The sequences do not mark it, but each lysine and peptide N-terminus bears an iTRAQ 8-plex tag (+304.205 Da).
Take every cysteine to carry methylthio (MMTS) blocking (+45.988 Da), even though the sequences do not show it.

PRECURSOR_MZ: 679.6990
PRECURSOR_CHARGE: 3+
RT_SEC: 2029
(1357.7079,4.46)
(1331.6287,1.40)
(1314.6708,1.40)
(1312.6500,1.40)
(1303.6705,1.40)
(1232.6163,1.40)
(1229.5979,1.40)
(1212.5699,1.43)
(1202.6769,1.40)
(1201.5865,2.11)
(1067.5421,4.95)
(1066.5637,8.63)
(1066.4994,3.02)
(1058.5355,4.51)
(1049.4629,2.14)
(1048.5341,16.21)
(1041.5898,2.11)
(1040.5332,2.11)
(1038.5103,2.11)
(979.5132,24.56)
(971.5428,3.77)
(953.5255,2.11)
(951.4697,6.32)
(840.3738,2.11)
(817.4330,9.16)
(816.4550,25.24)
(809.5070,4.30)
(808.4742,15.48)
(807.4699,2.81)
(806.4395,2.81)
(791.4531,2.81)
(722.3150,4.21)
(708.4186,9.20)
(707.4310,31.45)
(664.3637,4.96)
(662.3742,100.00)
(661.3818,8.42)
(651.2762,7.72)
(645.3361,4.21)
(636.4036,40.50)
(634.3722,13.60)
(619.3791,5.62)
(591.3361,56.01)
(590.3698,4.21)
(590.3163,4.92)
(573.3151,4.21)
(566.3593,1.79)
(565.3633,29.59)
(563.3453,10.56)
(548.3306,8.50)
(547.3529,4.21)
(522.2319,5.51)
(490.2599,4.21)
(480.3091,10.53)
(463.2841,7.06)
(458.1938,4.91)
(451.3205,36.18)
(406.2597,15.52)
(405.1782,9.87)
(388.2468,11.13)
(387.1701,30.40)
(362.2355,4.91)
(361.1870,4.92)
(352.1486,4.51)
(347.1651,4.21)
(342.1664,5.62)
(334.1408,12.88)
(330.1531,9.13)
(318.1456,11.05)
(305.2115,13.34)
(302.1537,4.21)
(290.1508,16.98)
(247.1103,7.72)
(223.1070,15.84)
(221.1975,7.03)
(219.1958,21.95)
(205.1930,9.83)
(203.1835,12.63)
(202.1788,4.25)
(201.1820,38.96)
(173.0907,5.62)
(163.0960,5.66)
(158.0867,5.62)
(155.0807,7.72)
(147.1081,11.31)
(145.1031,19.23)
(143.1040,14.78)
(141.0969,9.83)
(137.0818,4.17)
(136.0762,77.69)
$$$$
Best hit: TGQAPGYSYTAANK (prob. 0.99)
Modified residues: only the fixed ones
Chemical formula: C76[13C]14H141N23[15N]2O28
Calculated monoisotopic mass: 2036.0788 Da
Stretches of unproven order: P5-G6
Peak assignments: 136.0762 (immonium Y), 155.0807 (int(PG)), 173.0907 (int(TA)), 305.2115 (tag ion), 318.1456 (int(PGY)), 334.1408 (int(SYT-H2O)), 352.1486 (int(SYT)), 405.1782 (int(PGYS)), 406.2597 (b1), 451.3205 (y1), 463.2841 (b2), 547.3529 (y2-H2O), 548.3306 (y2-NH3), 563.3453 (a3), 565.3633 (y2), 591.3361 (b3), 619.3791 (y3-NH3), 636.4036 (y3), 662.3742 (b4), 707.4310 (y4), 791.4531 (y5-NH3), 808.4742 (y5), 816.4550 (b6), 953.5255 (y6-H2O), 971.5428 (y6), 979.5132 (b7), 1048.5341 (b8-H2O), 1066.5637 (b8), 1212.5699 (b9-NH3), 1229.5979 (b9), 1312.6500 (b10-H2O), 1357.7079 (y10-H2O)

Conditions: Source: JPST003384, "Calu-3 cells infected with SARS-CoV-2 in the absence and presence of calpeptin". Species sampled: Homo sapiens. Cell lysate proteins digested and fractionated (apparently cation exchange, CEX fractions); 85 min LC gradient on a TripleTOF 5600. Conditions of this sample: strain: Calu-3; material: cells. The digesting enzyme was trypsin. Spectra were acquired on TripleTOF 5600.